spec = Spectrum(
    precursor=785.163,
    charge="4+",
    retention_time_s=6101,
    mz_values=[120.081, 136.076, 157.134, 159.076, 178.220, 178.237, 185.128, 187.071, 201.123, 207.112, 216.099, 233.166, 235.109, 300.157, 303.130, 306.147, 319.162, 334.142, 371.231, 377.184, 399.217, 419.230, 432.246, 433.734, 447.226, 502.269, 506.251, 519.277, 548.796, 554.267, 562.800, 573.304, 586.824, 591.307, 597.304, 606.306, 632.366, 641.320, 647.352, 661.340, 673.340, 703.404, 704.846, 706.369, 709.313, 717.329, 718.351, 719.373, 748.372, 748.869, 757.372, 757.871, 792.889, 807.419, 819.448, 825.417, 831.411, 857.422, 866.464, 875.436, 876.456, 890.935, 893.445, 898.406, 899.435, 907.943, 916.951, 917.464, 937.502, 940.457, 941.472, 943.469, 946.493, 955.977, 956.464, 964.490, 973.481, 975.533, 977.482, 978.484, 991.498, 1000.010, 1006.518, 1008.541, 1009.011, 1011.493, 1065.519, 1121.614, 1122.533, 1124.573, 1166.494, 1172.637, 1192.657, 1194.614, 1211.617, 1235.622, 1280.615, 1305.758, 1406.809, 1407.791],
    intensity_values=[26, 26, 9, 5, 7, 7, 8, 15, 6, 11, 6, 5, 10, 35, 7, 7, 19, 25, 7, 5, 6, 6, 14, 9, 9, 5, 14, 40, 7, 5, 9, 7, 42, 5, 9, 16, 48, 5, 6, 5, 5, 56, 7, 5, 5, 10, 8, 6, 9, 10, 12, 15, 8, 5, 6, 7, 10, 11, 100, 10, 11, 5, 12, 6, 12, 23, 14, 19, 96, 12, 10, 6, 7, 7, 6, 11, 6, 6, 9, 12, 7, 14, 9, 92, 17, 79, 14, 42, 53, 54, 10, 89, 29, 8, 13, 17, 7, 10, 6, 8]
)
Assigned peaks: y3 (319.162), y4 (432.246), y5 (519.277), y6 (632.366), y7 (703.404), y8 (866.464), y8++ (433.734), y9 (937.502), y10 (1008.541), y11 (1121.614), y12 (1192.657), y13 (1305.758), y14 (1406.809), b2 (187.071), b3 (300.157), b4 (447.226), b8 (940.457), b9 (1011.493), b9++ (506.251), b10 (1124.573), b10++ (562.800), b11 (1211.617), b11++ (606.306), b14++ (757.372), b15++ (792.889), b17++ (916.951), b18++ (973.481), b19++ (1009.011), y10-NH3 (991.498), b10-NH3++ (554.267), b11-H2O++ (597.304), b12-H2O (1280.615), b12-NH3++ (641.320), b13-H2O++ (704.846), b14-H2O++ (748.372), b14-NH3++ (748.869), b16-H2O++ (857.422), b17-H2O++ (907.943), b18-H2O++ (964.490), b19-H2O++ (1000.010), a2 (159.076), a4 (419.230), internal-AL-CO (157.134), internal-AL (185.128), internal-LS (201.123), internal-AY-CO (207.112), internal-SQ (216.099), internal-AY (235.109), internal-SSQ (303.130), internal-SAF (306.147), internal-LSLG (371.231), internal-AAYA (377.184), imm. F (120.081), imm. Y (136.076), b14++ iso1 (757.871)
Peptide: ADIFLHENALSSQSAFTLAIAAYALSLGDK
Confidence: 0.99
Modifications: none | Intensity explained: 68% | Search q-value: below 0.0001 | Residues the ladder does not order: A1-D2, L5-N8, S12-S14, G28-K30

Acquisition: Proteins were proteolysed with trypsin. Acquisition details: instrument Orbitrap Fusion Lumos, fragmentation HCD.